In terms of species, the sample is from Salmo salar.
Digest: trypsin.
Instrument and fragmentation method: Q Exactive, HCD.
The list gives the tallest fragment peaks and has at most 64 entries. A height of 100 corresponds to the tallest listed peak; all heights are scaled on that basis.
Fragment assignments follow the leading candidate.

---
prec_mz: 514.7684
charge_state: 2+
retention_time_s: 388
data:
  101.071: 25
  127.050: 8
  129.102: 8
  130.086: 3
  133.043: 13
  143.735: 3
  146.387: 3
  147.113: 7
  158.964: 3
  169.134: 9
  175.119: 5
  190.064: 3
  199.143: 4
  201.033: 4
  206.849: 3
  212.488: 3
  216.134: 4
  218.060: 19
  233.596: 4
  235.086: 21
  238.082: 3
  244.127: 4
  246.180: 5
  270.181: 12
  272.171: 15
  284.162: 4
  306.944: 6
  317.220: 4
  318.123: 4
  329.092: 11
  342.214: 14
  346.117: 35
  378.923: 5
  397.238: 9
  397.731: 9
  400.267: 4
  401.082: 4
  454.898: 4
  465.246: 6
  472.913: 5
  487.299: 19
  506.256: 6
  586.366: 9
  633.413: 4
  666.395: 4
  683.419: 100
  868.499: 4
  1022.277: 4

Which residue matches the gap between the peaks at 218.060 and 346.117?
The separation is 128.057, consistent with glutamine (Q) at residue mass 128.059.

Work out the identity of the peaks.
683.419 (y_6) | 346.117 (b_3) | 101.071 (immonium Q) | 218.060 (b_2) | 487.299 (y_4) | 272.171 (y_2) | 342.214 (y_6++) | 133.043 (a_1) | 329.092 (b_3-NH3) | 397.731 (y_7-NH3++) | 397.238 (y_7-H2O++) | 586.366 (y_5) | 506.256 (p-NH3++) | 175.119 (y_1) | 318.123 (a_3) | 400.267 (y_3) | 216.134 (int SK) | 284.162 (int PVS) | 666.395 (y_6-NH3) | 868.499 (y_8) | 190.064 (a_2)

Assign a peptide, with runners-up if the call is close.
C(+57.02)GQPVSKPR
Posterior probability: 99%

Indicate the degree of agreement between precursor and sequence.
The expected m/z is 514.7689, making the error -1.0 ppm.

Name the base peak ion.
The ion y_6 accounts for m/z 683.419: the last 6 residues (PVSKPR), charge 1+.

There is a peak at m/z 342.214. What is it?
The peak at m/z 342.214 belongs to y_6++, i.e. the last 6 residues (PVSKPR), charge 2+.